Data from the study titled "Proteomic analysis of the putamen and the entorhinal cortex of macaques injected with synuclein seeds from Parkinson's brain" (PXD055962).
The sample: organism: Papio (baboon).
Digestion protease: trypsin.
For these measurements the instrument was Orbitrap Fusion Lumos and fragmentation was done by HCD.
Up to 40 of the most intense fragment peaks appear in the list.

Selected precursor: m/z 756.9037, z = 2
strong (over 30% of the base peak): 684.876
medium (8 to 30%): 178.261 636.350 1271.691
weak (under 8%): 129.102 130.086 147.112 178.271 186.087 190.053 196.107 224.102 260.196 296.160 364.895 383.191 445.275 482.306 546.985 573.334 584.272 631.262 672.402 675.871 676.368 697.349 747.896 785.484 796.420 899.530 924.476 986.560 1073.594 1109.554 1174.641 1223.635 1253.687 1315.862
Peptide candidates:
1. GSPPTSSNIVQGQIK	almost certain
Modified residues: none
Elemental formula: C64H109N19O23
Monoisotopic mass: 1511.7944 Da
Error: -1.0 ppm
Backbone bonds with an ion: 12 of 14
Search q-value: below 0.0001
Protein match: WD repeat-containing protein 7 (WDR7, A0A096MRX1)
Order not shown by the fragments: G1-S2, G12-Q13
Assignments:
147.112: y1+
260.196: y2+
445.275: y4+
573.334: y5+
672.402: y6+
785.484: y7+
899.530: y8+
986.560: y9+
1073.594: y10+
1174.641: y11+
1271.691: y12+
636.350: y12++
684.876: y13++
129.102: y1-H2O+
130.086: y1-NH3+
1253.687: y12-H2O+
675.871: y13-H2O++
676.368: y13-NH3++
224.102: b3-H2O+
747.896: p-H2O++
186.087: internal QG
296.160: internal PPT
383.191: internal SPPT